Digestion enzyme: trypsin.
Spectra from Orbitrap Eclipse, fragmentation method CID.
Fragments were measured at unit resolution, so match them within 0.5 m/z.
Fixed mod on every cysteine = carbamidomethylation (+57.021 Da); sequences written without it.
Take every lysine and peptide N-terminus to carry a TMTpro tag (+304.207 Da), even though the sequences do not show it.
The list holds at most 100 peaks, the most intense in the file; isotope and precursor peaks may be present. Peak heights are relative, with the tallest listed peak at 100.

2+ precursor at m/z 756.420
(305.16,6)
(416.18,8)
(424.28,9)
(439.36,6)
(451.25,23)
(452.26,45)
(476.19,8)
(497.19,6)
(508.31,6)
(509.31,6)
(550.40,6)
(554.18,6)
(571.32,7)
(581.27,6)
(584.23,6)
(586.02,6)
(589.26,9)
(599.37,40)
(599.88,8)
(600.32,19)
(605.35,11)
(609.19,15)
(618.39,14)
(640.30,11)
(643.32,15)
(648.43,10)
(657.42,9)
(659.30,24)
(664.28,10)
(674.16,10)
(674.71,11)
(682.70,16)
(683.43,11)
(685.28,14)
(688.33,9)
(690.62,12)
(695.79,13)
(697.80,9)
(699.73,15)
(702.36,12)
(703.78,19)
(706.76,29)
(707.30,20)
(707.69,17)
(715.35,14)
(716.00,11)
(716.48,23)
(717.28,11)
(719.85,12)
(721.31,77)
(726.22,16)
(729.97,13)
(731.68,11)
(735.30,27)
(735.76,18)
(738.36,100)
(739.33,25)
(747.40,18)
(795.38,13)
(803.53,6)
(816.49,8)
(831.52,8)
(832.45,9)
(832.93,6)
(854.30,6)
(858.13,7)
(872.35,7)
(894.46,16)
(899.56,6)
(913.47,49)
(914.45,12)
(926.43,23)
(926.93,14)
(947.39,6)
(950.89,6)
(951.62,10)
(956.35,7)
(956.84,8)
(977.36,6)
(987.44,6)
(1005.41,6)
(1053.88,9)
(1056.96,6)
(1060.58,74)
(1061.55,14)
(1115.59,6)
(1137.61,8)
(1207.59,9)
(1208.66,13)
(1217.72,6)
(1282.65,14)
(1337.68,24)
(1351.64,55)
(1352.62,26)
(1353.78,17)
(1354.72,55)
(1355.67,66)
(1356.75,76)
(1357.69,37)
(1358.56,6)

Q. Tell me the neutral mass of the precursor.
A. 1510.825 Da, calculated as (m/z − 1.00728) × 2.

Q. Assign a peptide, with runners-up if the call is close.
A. FFPVVGWAER, near certain, 99%

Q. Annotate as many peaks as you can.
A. 1060.58 y9, 913.47 y8, 452.26 b1, 599.37 b2, 1337.68 b9, 747.40 prec-H2O++, 894.46 b5, 618.39 y5, 1061.55 y9 13C, 795.38 b4, 1208.66 b8, 914.45 y8 13C, 951.62 b6, 424.28 a1, 1137.61 b7, 816.49 y7, 571.32 a2, 581.27 b2-H2O

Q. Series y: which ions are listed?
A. y5, y7, y8 and y9.

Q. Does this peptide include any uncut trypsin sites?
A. None present.

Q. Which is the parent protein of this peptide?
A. FAD-binding dehydrogenase (J4032_24220, A0ABY3WNJ3), residues 116 to 125 (other genes whose proteins hold it: 2).

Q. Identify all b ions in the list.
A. b1, b2, b4, b5, b6, b7, b8 and b9.